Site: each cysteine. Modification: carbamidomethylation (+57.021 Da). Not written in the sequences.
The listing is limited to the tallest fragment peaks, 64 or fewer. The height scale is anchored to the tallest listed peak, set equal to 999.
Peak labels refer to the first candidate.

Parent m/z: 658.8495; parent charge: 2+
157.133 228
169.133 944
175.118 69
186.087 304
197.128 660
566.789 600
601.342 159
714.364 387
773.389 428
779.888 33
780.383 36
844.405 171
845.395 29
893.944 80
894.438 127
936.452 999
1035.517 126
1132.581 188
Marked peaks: a2 at 157.133, internal-PV-CO at 169.133, y1 at 175.118, internal-GQ at 186.087, internal-PV at 197.128, y10^2 at 566.789, b6 at 601.342, b8 at 773.389, y8 at 936.452, y9 at 1035.517, y10 at 1132.581
Leading candidate: ALPVYGDGQQIR
Estimated probability: 0.99
PTMs: none; Bonds covered: 6 of 11; Protein match: dTDP-glucose 4,6-dehydratase (rffG, Q88LZ1); Location: 211-222; Organism: Pseudomonas putida

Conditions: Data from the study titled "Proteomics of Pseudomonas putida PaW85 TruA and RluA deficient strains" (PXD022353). Material from Pseudomonas putida KT2440 was analysed. Conditions of this sample: strain: PaW85 (KT2440 isogenic); material: whole cells; genotype: truA deletion; medium: M9 glucose + casamino acids; time: mid-log phase. Protease: trypsin. Acquisition instrument: LTQ Orbitrap XL.